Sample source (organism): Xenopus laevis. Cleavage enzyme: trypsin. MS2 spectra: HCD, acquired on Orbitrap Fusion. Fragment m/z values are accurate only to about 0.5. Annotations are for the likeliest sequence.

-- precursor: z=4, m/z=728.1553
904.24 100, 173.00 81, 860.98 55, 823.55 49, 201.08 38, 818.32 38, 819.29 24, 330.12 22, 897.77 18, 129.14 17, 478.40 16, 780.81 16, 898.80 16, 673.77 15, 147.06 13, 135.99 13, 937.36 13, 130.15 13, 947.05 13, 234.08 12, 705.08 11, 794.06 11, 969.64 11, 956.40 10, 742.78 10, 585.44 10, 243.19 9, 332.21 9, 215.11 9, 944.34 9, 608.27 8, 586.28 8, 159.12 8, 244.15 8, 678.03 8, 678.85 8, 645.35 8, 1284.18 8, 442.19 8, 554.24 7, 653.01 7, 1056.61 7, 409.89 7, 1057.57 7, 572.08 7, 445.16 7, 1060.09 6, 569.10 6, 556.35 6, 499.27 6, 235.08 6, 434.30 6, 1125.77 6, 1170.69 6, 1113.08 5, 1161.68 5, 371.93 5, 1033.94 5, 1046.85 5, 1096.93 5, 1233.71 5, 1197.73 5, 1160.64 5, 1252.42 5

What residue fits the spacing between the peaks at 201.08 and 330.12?
The spacing comes out at 129.04. That corresponds to glutamate (E), residue mass 129.04.

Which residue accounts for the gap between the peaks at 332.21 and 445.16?
Between the peaks lies a gap of 112.95, matching leucine or isoleucine (L/I), for which the residue mass is 113.08.

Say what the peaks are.
147.06 (y1 +K) | 332.21 (y3 +GQ) | 445.16 (y4 +L) | 608.27 (y5 +Y) | 818.32 (y7 +PL) | 409.89 (y7²⁺) | 585.44 (y10²⁺ +ITH) | 705.08 (y18³⁺) | 1113.08 (y19²⁺ +L) | 823.55 (y21³⁺ +EL) | 860.98 (y22³⁺ +L) | 904.24 (y23³⁺ +E) | 201.08 (b2 +SL) | 330.12 (b3 +E) | 1046.85 (b18²⁺) | 129.14 (y1-H2O) | 1160.64 (y20-H2O²⁺) | 554.24 (b5-H2O) | 173.00 (a2) | 937.36 (y8-H2O or b8-NH3) | 135.99 (Y immonium) | 819.29 (y7+i)

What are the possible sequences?
* SLELELLRLEKETADITHPLYLGQK, probability 0.99